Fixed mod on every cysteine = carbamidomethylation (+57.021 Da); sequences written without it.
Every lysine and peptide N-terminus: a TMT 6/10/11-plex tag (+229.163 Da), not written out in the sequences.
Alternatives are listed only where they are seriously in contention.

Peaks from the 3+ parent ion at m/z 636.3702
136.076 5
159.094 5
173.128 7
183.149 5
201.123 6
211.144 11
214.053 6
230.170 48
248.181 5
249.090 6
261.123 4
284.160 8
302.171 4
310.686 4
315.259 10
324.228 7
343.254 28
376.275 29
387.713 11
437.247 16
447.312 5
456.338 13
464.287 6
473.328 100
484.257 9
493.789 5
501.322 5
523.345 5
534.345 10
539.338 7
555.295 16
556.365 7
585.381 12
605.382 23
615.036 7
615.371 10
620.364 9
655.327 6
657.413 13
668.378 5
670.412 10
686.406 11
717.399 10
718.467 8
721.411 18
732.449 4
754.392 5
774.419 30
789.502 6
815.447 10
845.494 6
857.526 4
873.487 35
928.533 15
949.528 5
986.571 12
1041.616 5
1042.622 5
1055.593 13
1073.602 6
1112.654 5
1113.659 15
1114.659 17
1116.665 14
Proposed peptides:
* ASLTDGVLSITM(+15.99)PK (99%)
Modifications: oxidation on M12 | Calculated mass: 1906.0851 Da | Mass error: +1.9 ppm | Source protein: Hsp20/alpha crystallin family protein (DQK91_13530, A0A6P1ZIB0) | Taxon: Oceanidesulfovibrio marinus | Observed mass: 1906.089 Da
Interpreted peaks: whole tag (230.170), y3-NH3 2+ (302.171), y3 2+ (310.686), y1 (376.275), y2 (473.328), b3 (501.322), y3-CH4SO (556.365), prec-CH4SO 3+ (615.036), prec-CH4SO 3+ isotope (615.371), y3 (620.364), y4-CH4SO (657.413), b5 (717.399), y4 (721.411), b6 (774.419), a7 (845.494), y6-CH4SO (857.526), b7 (873.487), b8 (986.571), b9-H2O (1055.593), b9 (1073.602)

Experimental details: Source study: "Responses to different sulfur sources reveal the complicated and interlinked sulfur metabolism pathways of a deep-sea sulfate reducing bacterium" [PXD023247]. The sample is from Oceanidesulfovibrio marinus. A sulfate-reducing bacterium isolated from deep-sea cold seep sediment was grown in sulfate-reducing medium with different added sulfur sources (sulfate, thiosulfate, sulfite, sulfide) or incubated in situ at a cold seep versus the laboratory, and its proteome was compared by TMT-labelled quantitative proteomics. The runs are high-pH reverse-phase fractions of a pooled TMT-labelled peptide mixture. Sample conditions: run type: fraction series; strain: CS1; material: cells. For digestion, trypsin was used. Instrument: Q Exactive Plus (fragmentation by HCD).